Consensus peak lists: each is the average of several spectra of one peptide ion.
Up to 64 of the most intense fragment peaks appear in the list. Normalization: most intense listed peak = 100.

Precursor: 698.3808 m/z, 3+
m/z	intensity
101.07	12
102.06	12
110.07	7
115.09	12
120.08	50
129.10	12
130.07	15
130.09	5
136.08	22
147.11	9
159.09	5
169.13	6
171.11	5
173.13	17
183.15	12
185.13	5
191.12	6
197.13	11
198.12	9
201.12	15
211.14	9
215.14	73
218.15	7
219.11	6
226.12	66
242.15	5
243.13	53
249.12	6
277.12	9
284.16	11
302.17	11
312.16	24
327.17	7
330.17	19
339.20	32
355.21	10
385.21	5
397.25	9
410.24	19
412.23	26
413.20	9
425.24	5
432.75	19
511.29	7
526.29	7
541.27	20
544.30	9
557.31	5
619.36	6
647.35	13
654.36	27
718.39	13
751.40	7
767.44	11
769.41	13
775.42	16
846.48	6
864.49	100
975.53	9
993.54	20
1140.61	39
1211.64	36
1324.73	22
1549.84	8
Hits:
1. LESITPQLAFEPLLEGHAK [0.99]
Mods: none; Monoisotopic mass: 2092.1205 Da; Explained intensity: 87%; Order not fixed by the main ion series: L1-E2, I4-T5, P6-Q7
Ions assigned: 864.49 = y8+ | 215.14 = a2+ | 226.12 = int(PQ) | 243.13 = b2+ | 120.08 = immonium F | 1140.61 = y10+ | 1211.64 = y11+ | 339.20 = int(PQL) | 654.36 = y6+ | 412.23 = y4+ | 312.16 = b3-H2O+ | 1324.73 = y12+ | 993.54 = y9+ | 541.27 = y5+ | 432.75 = y8++ | 330.17 = b3+ | 410.24 = int(PQLA) | 775.42 = y14++ | 201.12 = y2-NH3+ | 647.35 = int(PLLEGH) | 769.41 = b7+ | 718.39 = y13-NH3++ | 101.07 = immonium Q | 102.06 = immonium E | 183.15 = int(PL-CO) | 129.10 = y1-H2O+ | 767.44 = y7+ | 302.17 = a3+ | 355.21 = y3+ | 975.53 = y9-H2O+ | 211.14 = int(PL) | 198.12 = int(PQ-CO) | 277.12 = int(FE) | 147.11 = y1+ | 544.30 = b5+ | 1549.84 = y14+ | 751.40 = b7-H2O+ | 327.17 = int(TPQ) | 110.07 = immonium H | 218.15 = y2+ | 526.29 = b5-H2O+ | 191.12 = int(AF-CO) | 846.48 = y8-H2O+ | 249.12 = int(FE-CO) | 219.11 = int(AF) | 557.31 = int(PQLAF) | 425.24 = b4-H2O+ | 130.09 = y1-NH3+ | 185.13 = int(LA) | 242.15 = int(QL)

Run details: The sample material stems from Escherichia coli. Fragmentation mode: HCD.